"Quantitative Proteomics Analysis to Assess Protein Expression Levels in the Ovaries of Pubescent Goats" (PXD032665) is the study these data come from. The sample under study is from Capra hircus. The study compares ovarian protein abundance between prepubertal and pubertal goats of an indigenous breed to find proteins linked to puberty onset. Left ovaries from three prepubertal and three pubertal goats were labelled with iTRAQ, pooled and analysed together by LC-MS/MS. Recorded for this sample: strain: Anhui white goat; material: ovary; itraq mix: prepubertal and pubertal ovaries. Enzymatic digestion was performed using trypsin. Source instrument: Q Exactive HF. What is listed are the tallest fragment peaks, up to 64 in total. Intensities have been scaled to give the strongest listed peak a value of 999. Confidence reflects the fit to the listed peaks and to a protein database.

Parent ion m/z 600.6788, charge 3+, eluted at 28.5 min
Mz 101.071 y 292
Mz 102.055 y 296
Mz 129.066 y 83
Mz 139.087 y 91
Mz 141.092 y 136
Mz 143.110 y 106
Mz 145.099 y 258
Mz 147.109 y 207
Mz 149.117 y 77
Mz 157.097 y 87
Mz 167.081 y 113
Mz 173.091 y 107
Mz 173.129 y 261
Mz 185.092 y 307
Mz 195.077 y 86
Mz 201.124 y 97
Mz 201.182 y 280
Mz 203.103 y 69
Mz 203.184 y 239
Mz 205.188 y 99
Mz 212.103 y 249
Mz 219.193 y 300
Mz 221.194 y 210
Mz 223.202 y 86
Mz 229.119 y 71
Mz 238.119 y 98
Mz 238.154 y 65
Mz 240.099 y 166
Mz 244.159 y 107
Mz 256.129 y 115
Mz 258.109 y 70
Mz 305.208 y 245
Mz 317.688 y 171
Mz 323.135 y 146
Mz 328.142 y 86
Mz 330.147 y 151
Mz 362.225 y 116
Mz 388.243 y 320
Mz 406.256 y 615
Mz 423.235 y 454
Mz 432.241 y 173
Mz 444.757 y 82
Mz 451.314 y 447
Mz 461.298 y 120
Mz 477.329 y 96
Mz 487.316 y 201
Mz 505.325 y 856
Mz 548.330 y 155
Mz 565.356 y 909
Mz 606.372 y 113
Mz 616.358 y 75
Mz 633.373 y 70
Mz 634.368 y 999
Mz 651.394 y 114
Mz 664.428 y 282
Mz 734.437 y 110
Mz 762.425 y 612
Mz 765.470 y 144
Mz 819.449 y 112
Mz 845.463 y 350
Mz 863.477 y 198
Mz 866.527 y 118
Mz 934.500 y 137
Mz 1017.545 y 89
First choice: [iTRAQ8plex]-TVEQTATTVNK[iTRAQ8plex]
Confidence: high
Molecular formula: C63[13C]14H134N20[15N]2O26
Calculated mass: 1799.0250 Da
Intensity explained: 59%
Cleavages seen: 10 of 10
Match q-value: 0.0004
Source protein: U1 small nuclear ribonucleoprotein A (SNRPB2, A0A8C2PC53)
Residues: 112-122
Order not shown by the fragments: none
Annotated peaks:
101.071  immonium Q
102.055  immonium E
173.091  internal-TA
173.129  internal-TV-CO
185.092  internal-TT-H2O
201.124  internal-TV
203.103  internal-TT
305.208  cleaved tag
406.256  b1
451.314  y1
477.329  a2
487.316  b2-H2O
505.325  b2
548.330  y2-NH3
565.356  y2
606.372  a3
616.358  b3-H2O
634.368  b3
664.428  y3
762.425  b4
765.470  y4
845.463  b5-H2O
863.477  b5
866.527  y5
934.500  b6
1017.545  b7-H2O